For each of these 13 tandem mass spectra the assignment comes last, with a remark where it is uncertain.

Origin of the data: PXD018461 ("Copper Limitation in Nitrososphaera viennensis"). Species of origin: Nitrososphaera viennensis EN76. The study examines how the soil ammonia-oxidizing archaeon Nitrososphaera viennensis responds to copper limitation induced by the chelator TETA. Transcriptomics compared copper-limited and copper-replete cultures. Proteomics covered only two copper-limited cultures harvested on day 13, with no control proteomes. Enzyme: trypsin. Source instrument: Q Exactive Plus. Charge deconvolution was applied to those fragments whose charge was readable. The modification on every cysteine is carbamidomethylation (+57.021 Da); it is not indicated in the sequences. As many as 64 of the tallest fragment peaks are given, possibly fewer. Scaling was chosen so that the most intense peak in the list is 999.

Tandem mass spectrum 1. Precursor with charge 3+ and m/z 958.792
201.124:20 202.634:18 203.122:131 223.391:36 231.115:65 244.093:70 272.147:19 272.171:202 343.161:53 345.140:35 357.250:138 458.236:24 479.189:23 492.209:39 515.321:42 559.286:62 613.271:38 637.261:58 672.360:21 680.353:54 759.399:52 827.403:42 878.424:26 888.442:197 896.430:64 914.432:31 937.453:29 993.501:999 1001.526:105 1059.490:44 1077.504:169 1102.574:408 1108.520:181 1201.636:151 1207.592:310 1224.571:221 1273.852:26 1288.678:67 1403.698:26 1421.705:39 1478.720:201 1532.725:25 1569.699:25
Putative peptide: MVTGHSLTSYFTAGDVVDPEHDSAPLK [secure, 99%]
Molecular formula: C126H192N32O43S | Monoisotopic mass: 2873.3542 Da | From protein: Copper-containing nitrite reductase (NVIE_000600, A0A060HF44) | Order not fixed by the main ion series: M1-V2, T3-S6, L7-T8, T12-A13, D15-V16, E20-D22, S23-A24, P25-K27
Fragment assignments: 201.124 -> VT internal, 203.122 -> a2+, 231.115 -> b2+, 244.093 -> AGD internal, 343.161 -> AGDV internal, 345.140 -> TAGD internal, 357.250 -> y3+, 479.189 -> DPEH internal, 515.321 -> y5+, 613.271 -> b6+, 637.261 -> PEHDSA internal, 827.403 -> b8+, 878.424 -> y8-H2O+, 896.430 -> y8+, 914.432 -> b9+, 993.501 -> y9+, 1059.490 -> b10-H2O+, 1077.504 -> b10+, 1108.520 -> y10+, 1207.592 -> y11+, 1224.571 -> b11+, 1288.678 -> y12-H2O+, 1403.698 -> y13-H2O+, 1421.705 -> y13+, 1478.720 -> y14+, 1532.725 -> y15-NH3+

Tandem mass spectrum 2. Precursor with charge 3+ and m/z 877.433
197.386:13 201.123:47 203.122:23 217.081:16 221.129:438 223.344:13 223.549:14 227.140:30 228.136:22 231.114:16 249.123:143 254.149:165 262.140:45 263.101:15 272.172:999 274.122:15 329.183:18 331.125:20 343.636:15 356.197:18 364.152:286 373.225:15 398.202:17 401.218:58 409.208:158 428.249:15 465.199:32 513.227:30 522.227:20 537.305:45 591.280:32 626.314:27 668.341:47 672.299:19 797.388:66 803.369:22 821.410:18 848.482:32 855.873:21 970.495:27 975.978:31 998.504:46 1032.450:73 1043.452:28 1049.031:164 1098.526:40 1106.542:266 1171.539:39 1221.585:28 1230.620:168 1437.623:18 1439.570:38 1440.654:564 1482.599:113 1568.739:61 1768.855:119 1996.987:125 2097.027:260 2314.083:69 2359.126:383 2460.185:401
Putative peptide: AVTFDTGGISLKPGDKMDEMKFDK [secure, 99%]
Molecular formula: C115H184N28O38S2 | Monoisotopic mass: 2629.2768 Da | From protein: Probable cytosol aminopeptidase (pepA, A0A060HHF3) | Order not fixed by the main ion series: A1-V2, G7-I9, S10-L11, G14-D15, M17-D18, D23-K24
Fragment assignments: 201.123 -> VT internal, 217.081 -> DT internal, 221.129 -> TF-CO internal, 228.136 -> GGI internal, 231.114 -> TF-H2O internal, 249.123 -> TF internal, 254.149 -> b3-H2O+, 262.140 -> y2+, 263.101 -> FD internal, 329.183 -> TGGI internal, 331.125 -> DTGG internal, 364.152 -> TFD internal, 398.202 -> KPGD internal, 401.218 -> b4-H2O+, 409.208 -> y3+, 465.199 -> TFDT internal, 513.227 -> y8-H2O++, 522.227 -> y8++, 537.305 -> y4+, 668.341 -> y5+, 672.299 -> y11++, 797.388 -> y6+, 998.504 -> y18++, 1043.452 -> y8+, 1049.031 -> y19++, 1106.542 -> y20++, 1171.539 -> y9+, 1221.585 -> y22-H2O++, 1440.654 -> y12+, 1568.739 -> y13+, 1768.855 -> y15+, 2097.027 -> y19+, 2359.126 -> y21+, 2460.185 -> y22+

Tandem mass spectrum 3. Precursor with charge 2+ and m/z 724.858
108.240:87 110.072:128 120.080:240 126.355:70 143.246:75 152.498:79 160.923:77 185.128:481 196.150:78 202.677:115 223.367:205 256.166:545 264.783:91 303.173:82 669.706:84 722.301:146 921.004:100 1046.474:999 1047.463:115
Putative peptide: LAAFPQVSHCYR [probable, 90%]
Molecular formula: C65H97N19O17S | Monoisotopic mass: 1447.7031 Da | From protein: siroheme decarboxylase (NVIE_029650, A0A060HP22) | Order not fixed by the main ion series: L1-A2, P5-V7, S8-R12
Fragment assignments: 110.072 -> imm H, 120.080 -> imm F, 185.128 -> b2+, 256.166 -> b3+, 722.301 -> y5+, 1046.474 -> y8+

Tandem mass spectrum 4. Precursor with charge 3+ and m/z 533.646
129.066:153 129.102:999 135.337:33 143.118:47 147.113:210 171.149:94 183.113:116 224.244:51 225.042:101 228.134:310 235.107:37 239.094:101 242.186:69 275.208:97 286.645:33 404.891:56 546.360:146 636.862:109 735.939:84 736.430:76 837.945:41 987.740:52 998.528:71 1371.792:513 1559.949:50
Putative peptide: GAVVNERDLVSALKK [probable, 90%]
Molecular formula: C69H123N21O22 | Monoisotopic mass: 1597.9152 Da | From protein: Glyoxylate reductase (gyaR, A0A060HI62) | Order not fixed by the main ion series: G1-A2, N5-V10, S11-L13
Fragment assignments: 129.066 -> b2+, 129.102 -> y1-H2O+, 147.113 -> y1+, 228.134 -> b3+, 242.186 -> LK internal, 275.208 -> y2+, 546.360 -> y5+, 636.862 -> y11++, 735.939 -> y13++, 1371.792 -> y12+

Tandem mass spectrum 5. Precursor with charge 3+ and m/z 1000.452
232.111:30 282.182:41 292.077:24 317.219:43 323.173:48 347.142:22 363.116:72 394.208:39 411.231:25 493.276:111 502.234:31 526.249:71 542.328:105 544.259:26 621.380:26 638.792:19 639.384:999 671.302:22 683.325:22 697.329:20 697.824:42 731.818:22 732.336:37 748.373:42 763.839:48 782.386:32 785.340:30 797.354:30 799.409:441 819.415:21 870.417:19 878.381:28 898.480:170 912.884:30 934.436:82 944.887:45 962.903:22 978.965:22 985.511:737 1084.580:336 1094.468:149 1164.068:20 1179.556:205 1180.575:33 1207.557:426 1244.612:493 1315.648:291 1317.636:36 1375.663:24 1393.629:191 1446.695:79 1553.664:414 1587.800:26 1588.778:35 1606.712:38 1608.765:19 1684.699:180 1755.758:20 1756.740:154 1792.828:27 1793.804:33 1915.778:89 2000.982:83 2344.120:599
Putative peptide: ADPIREHDCIWCMACVSVCPPQAVK [secure, 99%]
Molecular formula: C126H199N37O38S5 | Monoisotopic mass: 2998.3380 Da | From protein: Putative 4Fe-4S ferredoxin iron-sulfur binding domain protein (NVIE_023810, A0A060HU55) | Order not fixed by the main ion series: A1-H7, P21-Q22, A23-K25
Fragment assignments: 292.077 -> CM internal, 317.219 -> y3+, 323.173 -> PPQ internal, 363.116 -> CMA internal, 394.208 -> PPQA internal, 493.276 -> PPQAV internal, 542.328 -> y5+, 639.384 -> y6+, 697.329 -> b11++, 748.373 -> PIREHD internal, 782.386 -> y7-NH3+, 799.409 -> y7+, 819.415 -> b7+, 878.381 -> b14++, 898.480 -> y8+, 934.436 -> b8+, 985.511 -> y9+, 1084.580 -> y10+, 1094.468 -> b9+, 1179.556 -> a10+, 1207.557 -> b10+, 1244.612 -> y11+, 1315.648 -> y12+, 1393.629 -> b11+, 1446.695 -> y13+, 1553.664 -> b12+, 1606.712 -> y14+, 1684.699 -> b13+, 1755.758 -> b14+, 1792.828 -> y15+, 1915.778 -> b15+

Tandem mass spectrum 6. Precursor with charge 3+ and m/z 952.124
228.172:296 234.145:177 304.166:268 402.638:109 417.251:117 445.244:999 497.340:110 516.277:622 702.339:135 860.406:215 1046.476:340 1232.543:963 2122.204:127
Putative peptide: VKFIQMTDKGDM[Oxidation]LVGEGEGTGEAPNSK [uncertain, 50%]; VKFIQM[Oxidation]TDKGDMLVGEGEGTGEAPNSK [uncertain, 40%]
Positional isomers that this scan does not fully resolve.
From protein: Uncharacterized protein (NVIE_026960, A0A060HND6)
Fragment assignments (best match): 228.172 -> b2+, 234.145 -> y2+, 445.244 -> y4+, 516.277 -> y5+, 702.339 -> y7+, 860.406 -> y9+, 1046.476 -> y11+, 1232.543 -> y13+

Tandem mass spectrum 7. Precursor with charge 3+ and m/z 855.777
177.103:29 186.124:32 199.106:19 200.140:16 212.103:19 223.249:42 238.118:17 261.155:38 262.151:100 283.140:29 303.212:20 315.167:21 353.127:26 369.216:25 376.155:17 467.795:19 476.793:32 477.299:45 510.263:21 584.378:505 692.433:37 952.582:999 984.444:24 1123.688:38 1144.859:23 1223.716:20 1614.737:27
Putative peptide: GKEPNANICPTCTGLPGTLPLLNK [probable, 90%]
Molecular formula: C110H185N31O35S2 | Monoisotopic mass: 2564.3091 Da | From protein: Aspartyl/glutamyl-tRNA(Asn/Gln) amidotransferase subunit B (gatB, A0A060HK28) | Order not fixed by the main ion series: G1-K2, P4-C9, P10-C12, T13-L15, P16-L19, P20-L22, N23-K24
Fragment assignments: 186.124 -> b2+, 199.106 -> PT internal, 212.103 -> PN internal, 261.155 -> y2+, 283.140 -> PNA internal, 315.167 -> b3+, 369.216 -> TGLP internal, 467.795 -> y9-H2O++, 476.793 -> y9++, 510.263 -> PNANI internal, 584.378 -> y5+, 952.582 -> y9+, 984.444 -> b9+, 1223.716 -> y12+

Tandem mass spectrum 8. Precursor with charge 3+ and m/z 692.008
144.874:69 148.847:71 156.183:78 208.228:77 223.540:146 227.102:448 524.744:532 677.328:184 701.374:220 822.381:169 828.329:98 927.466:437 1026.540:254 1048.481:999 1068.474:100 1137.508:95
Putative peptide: LHPPGQAPEVPENGFQNSR [uncertain, 60%]; another sequence or form [uncertain, 40%]
Fragment assignments: 227.102 -> PE internal, 524.744 -> y9++, 701.374 -> b7+, 822.381 -> y7+, 927.466 -> b9+, 1026.540 -> b10+, 1048.481 -> y9+

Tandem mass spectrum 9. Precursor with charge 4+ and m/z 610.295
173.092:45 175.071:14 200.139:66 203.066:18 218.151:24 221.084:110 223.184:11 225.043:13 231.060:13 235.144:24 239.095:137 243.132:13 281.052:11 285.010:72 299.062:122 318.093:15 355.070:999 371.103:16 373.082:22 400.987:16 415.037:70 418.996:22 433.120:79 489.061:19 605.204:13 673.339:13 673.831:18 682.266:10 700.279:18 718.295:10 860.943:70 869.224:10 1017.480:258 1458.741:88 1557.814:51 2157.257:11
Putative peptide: ATSDDDIYVLEAKPQDDSKEAK [probable, 90%]
Molecular formula: C103H164N26O42 | Monoisotopic mass: 2437.1496 Da | From protein: 2,3-bisphosphoglycerate-independent phosphoglycerate mutase (apgM, A0A060HI05) | Order not fixed by the main ion series: A1-T2, S3-D6, E11-K13, P14-E20, A21-K22
Fragment assignments: 173.092 -> b2+, 200.139 -> y2-H2O+, 218.151 -> y2+, 318.093 -> SDD internal, 433.120 -> SDDD internal, 605.204 -> b6+, 673.339 -> y12++, 700.279 -> b7-H2O+, 718.295 -> b7+, 860.943 -> y15++, 1017.480 -> y9+, 1458.741 -> y13+, 1557.814 -> y14+

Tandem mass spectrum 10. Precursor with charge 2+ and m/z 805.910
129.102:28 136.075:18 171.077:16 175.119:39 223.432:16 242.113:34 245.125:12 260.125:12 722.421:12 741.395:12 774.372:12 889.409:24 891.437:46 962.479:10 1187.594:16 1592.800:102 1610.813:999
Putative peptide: ESSNSLRDILAYSR [probable, 90%]
Molecular formula: C67H111N21O25 | Monoisotopic mass: 1609.8060 Da | From protein: Putative CPISPR-associated protein (NVIE_017360, A0A060HKK0) | Order not fixed by the main ion series: S2-R7, I9-S13
Fragment assignments: 136.075 -> imm Y, 175.119 -> y1+, 245.125 -> y2-NH3+, 722.421 -> y6+, 741.395 -> y13++, 774.372 -> b7+, 889.409 -> b8+, 1610.813 -> precursor+

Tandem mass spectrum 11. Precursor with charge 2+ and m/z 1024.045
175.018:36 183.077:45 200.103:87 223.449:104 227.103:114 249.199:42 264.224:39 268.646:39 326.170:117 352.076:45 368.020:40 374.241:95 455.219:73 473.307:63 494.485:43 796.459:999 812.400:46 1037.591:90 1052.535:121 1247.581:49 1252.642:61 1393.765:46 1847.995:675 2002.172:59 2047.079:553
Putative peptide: AQPEVENNKIQPPEVAGVK [probable, 90%]
Molecular formula: C89H147N25O30 | Monoisotopic mass: 2046.0746 Da | From protein: Iron-sulfur cluster carrier protein (NVIE_003770, A0A060HCV6) | Order not fixed by the main ion series: A1-Q2, P3-E6, N7-K9, I10-Q11, P12-E14, A16-K19
Fragment assignments: 183.077 -> b2-NH3+, 200.103 -> b2+, 227.103 -> PE internal, 326.170 -> PEV internal, 374.241 -> y4+, 473.307 -> y5+, 796.459 -> y8+, 1037.591 -> y10+, 1393.765 -> y13+, 1847.995 -> y17+, 2047.079 -> precursor+

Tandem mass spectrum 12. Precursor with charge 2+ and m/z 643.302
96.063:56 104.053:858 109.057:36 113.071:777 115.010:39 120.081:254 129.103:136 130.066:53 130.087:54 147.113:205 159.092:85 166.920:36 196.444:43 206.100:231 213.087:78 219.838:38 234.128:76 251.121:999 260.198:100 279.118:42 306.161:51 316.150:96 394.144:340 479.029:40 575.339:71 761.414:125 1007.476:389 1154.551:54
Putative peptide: MFDMWSEVLK [secure, 99%]
Molecular formula: C59H88N12O16S2 | Monoisotopic mass: 1284.5883 Da | From protein: Poly(3-hydroxyalkanoate) polymerase subunit PhaE (phaE, A0A060HLN6) | Order not fixed by the main ion series: S6-V8
Fragment assignments: 104.053 -> imm M, 120.081 -> imm F, 129.103 -> y1-H2O+, 130.087 -> y1-NH3+, 147.113 -> y1+, 159.092 -> imm W, 251.121 -> a2+, 260.198 -> y2+, 279.118 -> b2+, 316.150 -> SEV internal, 394.144 -> b3+, 575.339 -> y5+, 761.414 -> y6+, 1007.476 -> y8+, 1154.551 -> y9+

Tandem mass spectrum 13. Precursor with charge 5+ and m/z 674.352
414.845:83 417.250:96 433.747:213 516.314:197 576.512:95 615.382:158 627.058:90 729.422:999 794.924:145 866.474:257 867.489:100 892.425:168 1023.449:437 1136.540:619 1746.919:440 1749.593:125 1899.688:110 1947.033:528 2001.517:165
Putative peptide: SVSEVTGRFDMIVTVSAHTLEELHNVVIER [probable, 90%]
Molecular formula: C146H239N41O48S | Monoisotopic mass: 3366.7242 Da | From protein: Putative transcriptional regulator, AsnC family (NVIE_029960, A0A060HP53) | Order not fixed by the main ion series: S1-V13, T14-V15, S16-A17, H18-L23, I28-R30
Fragment assignments: 417.250 -> y3+, 433.747 -> y7++, 516.314 -> y4+, 615.382 -> y5+, 729.422 -> y6+, 794.924 -> y13++, 866.474 -> y7+, 1746.919 -> y15+, 1947.033 -> y17+